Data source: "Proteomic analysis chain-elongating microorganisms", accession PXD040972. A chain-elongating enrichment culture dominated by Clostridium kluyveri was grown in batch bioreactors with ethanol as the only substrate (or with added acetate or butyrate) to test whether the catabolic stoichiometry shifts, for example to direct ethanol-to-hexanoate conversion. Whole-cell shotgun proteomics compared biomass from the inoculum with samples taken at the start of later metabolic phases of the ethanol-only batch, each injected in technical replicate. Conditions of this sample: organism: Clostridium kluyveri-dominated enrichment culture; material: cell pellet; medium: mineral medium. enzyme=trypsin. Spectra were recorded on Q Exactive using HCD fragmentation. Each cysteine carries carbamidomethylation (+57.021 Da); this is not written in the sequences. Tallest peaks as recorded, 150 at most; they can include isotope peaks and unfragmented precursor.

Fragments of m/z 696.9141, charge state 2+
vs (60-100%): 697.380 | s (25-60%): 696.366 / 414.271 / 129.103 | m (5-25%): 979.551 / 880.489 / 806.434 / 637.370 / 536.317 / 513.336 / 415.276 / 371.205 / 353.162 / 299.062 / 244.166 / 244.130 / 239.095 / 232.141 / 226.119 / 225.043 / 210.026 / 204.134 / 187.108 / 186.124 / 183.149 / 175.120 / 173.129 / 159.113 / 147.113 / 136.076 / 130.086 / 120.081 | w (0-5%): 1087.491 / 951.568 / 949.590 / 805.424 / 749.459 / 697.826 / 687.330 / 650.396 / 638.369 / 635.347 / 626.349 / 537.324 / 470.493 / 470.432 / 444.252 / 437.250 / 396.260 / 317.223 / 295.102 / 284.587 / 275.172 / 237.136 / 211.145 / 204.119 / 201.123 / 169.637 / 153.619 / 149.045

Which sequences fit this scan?
VDKTSIVHVPIGK
Probability: 99%

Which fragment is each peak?
y1-H2O = 129.103, y1-NH3 = 130.086, y1 = 147.113, y2-H2O = 186.124, a2 = 187.108, y2 = 204.134, y3 = 317.223, y4-H2O = 396.260, y4 = 414.271, y4 isotope = 415.276, int. SIVH = 437.250, b4 = 444.252, y5 = 513.336, b6-H2O = 626.349, y6 = 650.396, y7 = 749.459, b8 = 880.489, y9 = 949.590, a9 = 951.568, b9 = 979.551